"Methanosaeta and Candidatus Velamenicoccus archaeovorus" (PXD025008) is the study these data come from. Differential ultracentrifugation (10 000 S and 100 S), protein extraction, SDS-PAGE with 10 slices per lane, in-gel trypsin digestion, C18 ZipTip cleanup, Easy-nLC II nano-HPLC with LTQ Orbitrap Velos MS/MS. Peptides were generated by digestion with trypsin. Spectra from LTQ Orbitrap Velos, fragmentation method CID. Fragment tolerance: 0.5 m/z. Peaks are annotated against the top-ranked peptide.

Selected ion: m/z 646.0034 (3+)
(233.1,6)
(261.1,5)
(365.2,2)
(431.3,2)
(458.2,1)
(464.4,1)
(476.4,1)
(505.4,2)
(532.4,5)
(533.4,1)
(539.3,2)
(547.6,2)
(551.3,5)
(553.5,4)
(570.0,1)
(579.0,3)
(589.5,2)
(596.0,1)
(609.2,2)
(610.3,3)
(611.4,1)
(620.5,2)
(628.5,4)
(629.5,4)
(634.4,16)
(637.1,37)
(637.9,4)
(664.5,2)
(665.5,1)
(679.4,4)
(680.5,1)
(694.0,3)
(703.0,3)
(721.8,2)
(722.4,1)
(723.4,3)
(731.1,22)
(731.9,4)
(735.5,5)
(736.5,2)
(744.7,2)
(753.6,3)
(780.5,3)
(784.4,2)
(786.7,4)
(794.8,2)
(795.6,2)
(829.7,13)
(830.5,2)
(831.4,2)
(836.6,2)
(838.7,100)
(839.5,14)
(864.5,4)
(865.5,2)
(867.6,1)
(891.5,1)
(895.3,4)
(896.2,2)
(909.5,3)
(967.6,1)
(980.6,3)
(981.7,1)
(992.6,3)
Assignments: y5 = 431.3, y6 +T = 532.4, y7 +F = 679.4, y8 +T = 780.5, y9 +E = 909.5, y10 +A = 980.6, y14^2 = 731.1, y16^2 +SQ = 838.7, b2 +FL = 261.1, b10^2 = 579.0, b12^2 +TF = 703.0, b13^2 +T = 753.6, y16-H2O^2 = 829.7, a2 = 233.1, y6 13C = 533.4, y7 13C = 680.5, y10 13C = 981.7
Match: FLSQPFHVAETFTGVAGK
Conf.: 0.99
Modifications: none | Theoretical neutral mass: 1934.9890 Da | Bonds covered: 8 of 17 | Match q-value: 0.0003